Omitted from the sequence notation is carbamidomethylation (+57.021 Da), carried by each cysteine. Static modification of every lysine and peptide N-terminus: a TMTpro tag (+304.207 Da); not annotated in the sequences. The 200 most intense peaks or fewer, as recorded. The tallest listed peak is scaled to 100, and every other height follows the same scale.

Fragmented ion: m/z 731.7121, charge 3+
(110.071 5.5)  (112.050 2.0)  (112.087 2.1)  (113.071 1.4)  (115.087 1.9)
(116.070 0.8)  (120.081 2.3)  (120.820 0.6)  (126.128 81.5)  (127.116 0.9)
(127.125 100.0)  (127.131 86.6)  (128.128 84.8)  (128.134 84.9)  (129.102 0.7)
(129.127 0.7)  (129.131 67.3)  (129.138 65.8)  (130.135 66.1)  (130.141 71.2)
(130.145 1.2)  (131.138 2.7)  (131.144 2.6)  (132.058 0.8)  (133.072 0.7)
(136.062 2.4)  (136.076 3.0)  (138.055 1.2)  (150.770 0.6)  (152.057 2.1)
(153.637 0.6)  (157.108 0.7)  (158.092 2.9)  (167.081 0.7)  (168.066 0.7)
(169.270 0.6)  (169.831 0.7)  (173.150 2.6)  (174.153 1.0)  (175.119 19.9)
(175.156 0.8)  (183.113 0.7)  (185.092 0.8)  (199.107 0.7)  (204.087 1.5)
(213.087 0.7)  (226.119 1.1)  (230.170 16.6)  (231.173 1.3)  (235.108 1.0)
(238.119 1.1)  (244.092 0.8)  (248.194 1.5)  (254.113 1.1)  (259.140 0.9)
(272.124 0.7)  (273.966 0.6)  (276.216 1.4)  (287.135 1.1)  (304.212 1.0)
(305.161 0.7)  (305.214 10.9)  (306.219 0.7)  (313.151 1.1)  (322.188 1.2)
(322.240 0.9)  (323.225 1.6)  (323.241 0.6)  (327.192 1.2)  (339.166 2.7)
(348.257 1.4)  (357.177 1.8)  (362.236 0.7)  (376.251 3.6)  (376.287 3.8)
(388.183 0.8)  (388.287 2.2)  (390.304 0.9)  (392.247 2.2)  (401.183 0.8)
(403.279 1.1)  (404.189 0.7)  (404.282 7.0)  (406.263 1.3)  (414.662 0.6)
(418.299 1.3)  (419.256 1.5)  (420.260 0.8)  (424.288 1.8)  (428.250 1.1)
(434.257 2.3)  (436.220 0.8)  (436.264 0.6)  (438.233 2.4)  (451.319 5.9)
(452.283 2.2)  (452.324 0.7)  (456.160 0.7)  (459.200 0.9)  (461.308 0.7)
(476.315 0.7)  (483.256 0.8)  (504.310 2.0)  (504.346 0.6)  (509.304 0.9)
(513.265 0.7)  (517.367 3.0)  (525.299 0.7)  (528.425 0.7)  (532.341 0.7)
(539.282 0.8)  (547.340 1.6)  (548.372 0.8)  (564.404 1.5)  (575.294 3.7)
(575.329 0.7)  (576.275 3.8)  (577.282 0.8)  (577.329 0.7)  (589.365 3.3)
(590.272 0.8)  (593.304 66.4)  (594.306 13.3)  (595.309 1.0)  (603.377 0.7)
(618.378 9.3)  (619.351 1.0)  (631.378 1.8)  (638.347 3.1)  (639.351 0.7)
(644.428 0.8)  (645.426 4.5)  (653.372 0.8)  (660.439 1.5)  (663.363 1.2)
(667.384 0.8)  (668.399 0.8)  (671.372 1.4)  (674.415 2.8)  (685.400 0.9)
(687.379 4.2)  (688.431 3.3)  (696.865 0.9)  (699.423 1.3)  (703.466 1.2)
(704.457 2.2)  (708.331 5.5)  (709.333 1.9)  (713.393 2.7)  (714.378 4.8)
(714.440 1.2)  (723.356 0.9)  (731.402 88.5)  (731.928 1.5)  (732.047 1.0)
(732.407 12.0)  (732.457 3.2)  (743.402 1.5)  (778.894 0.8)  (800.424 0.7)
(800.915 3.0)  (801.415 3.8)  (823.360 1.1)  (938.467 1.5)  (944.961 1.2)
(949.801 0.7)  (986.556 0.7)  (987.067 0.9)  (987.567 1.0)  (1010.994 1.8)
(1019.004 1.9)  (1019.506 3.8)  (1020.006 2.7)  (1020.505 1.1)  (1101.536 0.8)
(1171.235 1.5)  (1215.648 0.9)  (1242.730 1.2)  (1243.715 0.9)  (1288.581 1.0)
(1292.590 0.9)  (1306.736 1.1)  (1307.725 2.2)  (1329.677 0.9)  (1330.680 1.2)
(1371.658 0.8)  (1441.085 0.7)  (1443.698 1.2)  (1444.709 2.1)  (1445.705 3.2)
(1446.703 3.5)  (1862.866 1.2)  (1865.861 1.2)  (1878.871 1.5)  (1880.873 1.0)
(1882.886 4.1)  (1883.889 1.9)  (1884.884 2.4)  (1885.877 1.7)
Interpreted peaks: y1 +R (175.119), y2 +F (322.188), y5 +PSS (593.304), y6 +D (708.331), y7 +D (823.360), y9^2 +HK (696.865), b1 +F (452.283), b2 +G (509.304), b3 +E (638.347), b4 +Y (801.415), b5 +H (938.467), b7^2 +KD (743.402), b8^2 +D (800.915), y1-H2O (157.108), y1-NH3 (158.092), y2-NH3 (305.161), y5-H2O (575.294), y5-NH3 (576.275), a1 (424.288), int. PS-H2O (167.081), int. PS (185.092), int. DP (213.087), int. SF (235.108), int. PSS-H2O (254.113), int. PSS (272.124), int. KDD (663.363), int. HKD (685.400), int. HKDD (800.424), H immonium (110.071), R-NH3 immonium (112.087), F immonium (120.081), Y immonium (136.076), tag ion (305.214), reporter (126.128), reporter (127.125), reporter (127.131), reporter (128.128), reporter (128.134), reporter (129.127), reporter (129.131), reporter (129.138), reporter (130.135), reporter (130.141), reporter (130.145), reporter (131.138), reporter (131.144), tag ion iso1 (306.219), y5-NH3 iso1 (577.282), y5 iso1 (594.306), y5 iso2 (595.309), b3 iso1 (639.351), y6 iso1 (709.333)
ID: FGEYHKDDPSSFR
ID confidence: 0.99
Modifications: only the fixed ones
Calculated mass: 2192.1148 Da
Explained intensity: 72%
Bonds covered: 10 of 12
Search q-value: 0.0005
Order not shown by the fragments: P9-S11

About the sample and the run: Source organism: Homo sapiens. Digestion protease: trypsin. The measurements used Orbitrap Exploris 480 as the mass spectrometer and HCD for fragmentation.